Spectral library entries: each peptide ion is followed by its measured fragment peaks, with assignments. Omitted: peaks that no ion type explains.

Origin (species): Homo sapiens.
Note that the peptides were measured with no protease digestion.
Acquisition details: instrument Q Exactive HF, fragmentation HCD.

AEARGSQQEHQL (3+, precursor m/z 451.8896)
700.337, 8 (b7)
641.809, 14 (y11^2)
637.294, 6 (y5-NH3)
636.309, 5 (y5-H2O)
633.299, 17 (y11-NH3^2)
632.806, 7 (y11-H2O^2)
577.291, 21 (y10^2)
572.278, 7 (b6)
568.777, 23 (y10-NH3^2)
526.262, 6 (y4)
397.220, 16 (y3)
395.168, 10 (internal-QEH)
267.110, 10 (internal-EH)
266.124, 12 (internal-HQ)
260.161, 11 (y2)
249.098, 6 (internal-EH-H2O)
243.134, 21 (y2-NH3)
242.150, 25 (y2-H2O)
201.087, 38 (b2)
173.092, 100 (a2)
132.102, 9 (y1)
112.087, 4 (R-NH3 immonium)
110.072, 51 (H immonium)
102.055, 48 (E immonium)
101.071, 26 (Q immonium)
Probability: 99%

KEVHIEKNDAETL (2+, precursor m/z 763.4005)
1293.644, 31 (b11)
1169.579, 34 (y10)
1164.596, 24 (b10)
1093.566, 29 (b9)
1032.516, 28 (y9)
960.521, 11 (b8-H2O)
919.434, 36 (y8)
901.434, 15 (y8-H2O)
864.494, 21 (b7)
790.394, 22 (y7)
754.893, 58 (prec-H2O^2 13C)
754.388, 42 (prec-H2O^2)
736.401, 31 (b6)
697.851, 79 (b12^2)
688.844, 42 (b12-H2O^2)
647.326, 91 (b11^2)
638.814, 25 (b11-NH3^2)
638.320, 22 (b11-H2O^2)
634.827, 12 (y11^2)
607.357, 73 (b5)
585.293, 20 (y10^2)
582.806, 32 (b10^2)
579.360, 21 (a5)
547.285, 20 (b9^2)
494.273, 71 (b4)
466.279, 13 (a4)
357.213, 48 (b3)
339.203, 21 (b3-H2O)
302.135, 17 (internal-AET)
258.145, 13 (b2)
240.134, 39 (b2-H2O)
237.135, 23 (internal-VH)
233.150, 100 (y2)
215.139, 21 (y2-H2O)
201.087, 19 (internal-AE)
173.092, 12 (internal-AE-CO)
132.102, 33 (y1)
110.072, 31 (H immonium)
Probability: 99%

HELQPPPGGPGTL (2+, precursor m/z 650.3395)
913.453, 38 (b9)
792.425, 64 (y9)
774.415, 15 (y9-H2O)
702.358, 10 (b6)
695.374, 32 (y8)
677.363, 9 (y8-H2O)
605.305, 10 (b5)
598.320, 23 (y7)
508.252, 80 (b4)
480.257, 11 (a4)
406.209, 21 (internal-PPPGG)
387.224, 31 (y4)
380.193, 26 (b3)
369.214, 17 (y4-H2O)
362.183, 23 (b3-H2O)
349.187, 10 (internal-PPPG)
313.151, 8 (internal-GPGT)
267.109, 48 (b2)
256.129, 18 (internal-PGT)
249.099, 8 (b2-H2O)
239.114, 8 (a2)
238.119, 8 (internal-PGT-H2O)
233.150, 19 (y2)
215.140, 14 (y2-H2O)
212.103, 8 (internal-PGG)
159.077, 9 (internal-GT)
155.082, 18 (internal-PG)
132.102, 11 (y1)
110.072, 100 (H immonium)
101.071, 12 (Q immonium)
Probability: 99%

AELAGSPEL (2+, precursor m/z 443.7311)
529.263, 4 (b6)
511.252, 5 (b6-H2O)
501.268, 3 (a6)
484.241, 3 (y5-H2O)
371.156, 3 (internal-GSPE)
358.197, 20 (y3)
340.187, 8 (y3-H2O)
329.182, 3 (internal-LAGS)
314.171, 9 (b3)
314.135, 2 (internal-SPE)
261.145, 2 (y2)
243.134, 18 (y2-H2O)
242.150, 2 (internal-LAG)
227.103, 24 (internal-PE)
216.099, 3 (internal-AGS)
201.087, 34 (b2)
199.108, 7 (internal-PE-CO)
185.128, 3 (internal-LA)
185.092, 3 (internal-SP)
173.092, 25 (a2)
157.134, 2 (internal-LA-CO)
132.102, 70 (y1)
102.055, 22 (E immonium)
86.097, 100 (L/I immonium)
84.045, 8 (E-H2O immonium)
70.066, 48 (P immonium)
Probability: 95%